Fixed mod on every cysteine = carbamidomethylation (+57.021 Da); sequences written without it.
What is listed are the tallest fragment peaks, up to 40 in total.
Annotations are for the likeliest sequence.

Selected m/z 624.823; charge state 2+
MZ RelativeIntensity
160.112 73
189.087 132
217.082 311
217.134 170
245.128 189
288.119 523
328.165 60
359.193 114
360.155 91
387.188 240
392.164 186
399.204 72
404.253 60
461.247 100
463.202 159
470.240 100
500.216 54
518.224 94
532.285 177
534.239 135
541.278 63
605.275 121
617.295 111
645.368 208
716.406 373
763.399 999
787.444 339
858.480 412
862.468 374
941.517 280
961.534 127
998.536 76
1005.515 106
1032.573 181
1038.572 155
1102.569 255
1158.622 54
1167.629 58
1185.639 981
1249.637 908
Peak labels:
189.09 a2+
217.08 b2+
288.12 b3+
359.19 a4+
360.16 int PFD
387.19 b4+
404.25 y4+
518.22 int PFDSA
617.30 int PFDSAV
763.40 y7+
862.47 y8+
961.53 y9+
1032.57 y10+
Assignment: SEAVVPFDSAVK 70%
Precursor neutral mass: 1247.631 Da

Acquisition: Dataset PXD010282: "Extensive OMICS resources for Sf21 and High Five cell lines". The study's record names Spodoptera frugiperda and Trichoplusia ni. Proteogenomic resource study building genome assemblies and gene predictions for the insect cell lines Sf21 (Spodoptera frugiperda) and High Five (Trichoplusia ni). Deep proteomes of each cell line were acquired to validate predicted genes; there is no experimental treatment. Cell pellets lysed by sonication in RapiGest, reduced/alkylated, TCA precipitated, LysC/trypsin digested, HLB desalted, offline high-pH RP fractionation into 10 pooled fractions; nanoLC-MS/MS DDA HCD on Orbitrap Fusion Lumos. The sample: strain: High Five; material: cells; extract: tryptic peptides, high pH reversed-phase prefractionated; method: MaxQuant Andromeda peak list, HCD FTMS. The protease here was trypsin. Charge deconvolution was applied to those fragments whose charge was readable.